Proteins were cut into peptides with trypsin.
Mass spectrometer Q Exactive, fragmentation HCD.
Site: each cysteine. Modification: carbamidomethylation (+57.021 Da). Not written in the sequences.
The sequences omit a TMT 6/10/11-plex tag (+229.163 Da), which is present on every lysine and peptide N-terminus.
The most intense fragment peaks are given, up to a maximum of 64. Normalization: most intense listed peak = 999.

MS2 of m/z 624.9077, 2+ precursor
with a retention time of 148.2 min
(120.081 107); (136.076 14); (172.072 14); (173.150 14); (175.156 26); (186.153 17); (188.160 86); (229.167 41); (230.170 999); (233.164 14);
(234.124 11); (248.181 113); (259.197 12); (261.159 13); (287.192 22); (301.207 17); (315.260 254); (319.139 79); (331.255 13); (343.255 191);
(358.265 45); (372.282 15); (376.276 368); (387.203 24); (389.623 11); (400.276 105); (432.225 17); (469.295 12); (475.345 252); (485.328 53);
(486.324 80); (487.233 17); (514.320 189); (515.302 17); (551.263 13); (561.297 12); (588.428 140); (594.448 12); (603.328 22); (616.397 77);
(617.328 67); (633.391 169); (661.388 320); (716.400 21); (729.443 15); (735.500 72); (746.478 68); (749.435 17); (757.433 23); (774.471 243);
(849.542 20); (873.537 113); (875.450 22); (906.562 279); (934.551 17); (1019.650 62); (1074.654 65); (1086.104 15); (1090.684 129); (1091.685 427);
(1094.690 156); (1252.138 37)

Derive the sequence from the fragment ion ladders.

For the precursor at m/z 624.9077 in charge state 2+, the neutral mass is 1247.801 Da.

y series read C-terminus first; origin at water plus a proton (19.018):
y1 376.276: +357.258 = K(+229.16)
y2 475.345: +99.069 = V
y3 588.428: +113.083 = L/I
y4 735.500: +147.072 = F
y5 849.542: +114.042 = N
y6 906.562: +57.020 = G
MH+ - last y ion: 342.25 = L/I with the terminal +229.16

b ladder as read from the N-terminus, with a proton (1.007) as the base:
b1 343.255: +342.248 = L/I with the terminal +229.16
b2 400.276: +57.021 = G
b3 514.320: +114.044 = N
b4 661.388: +147.068 = F
b5 774.471: +113.083 = L/I
b6 873.537: +99.066 = V
Subtract the last b ion from the whole peptide (MH+, less water): 357.26 = K(+229.16)

The sequence assigned to this spectrum is IGNFIVK, and its computed mass is 1247.801 Da. The steps do not tell L from I, so the letters chosen there are not shown by the ladders.

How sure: firm
Explained peaks: F immonium = 120.081 | int GN = 172.072 | whole tag = 230.170 | int FI-CO = 233.164 | int FI = 261.159 | a1+ = 315.260 | int GNF = 319.139 | b1+ = 343.255 | y1-H2O+ = 358.265 | a2+ = 372.282 | y1+ = 376.276 | b2+ = 400.276 | int GNFI = 432.225 | y2+ = 475.345 | a3+ = 486.324 | b3+ = 514.320 | y3+ = 588.428 | precursor-NH3++ = 616.397 | a4+ = 633.391 | b4+ = 661.388 | y4+ = 735.500 | a5+ = 746.478 | b5+ = 774.471 | y5+ = 849.542 | b6+ = 873.537 | y6+ = 906.562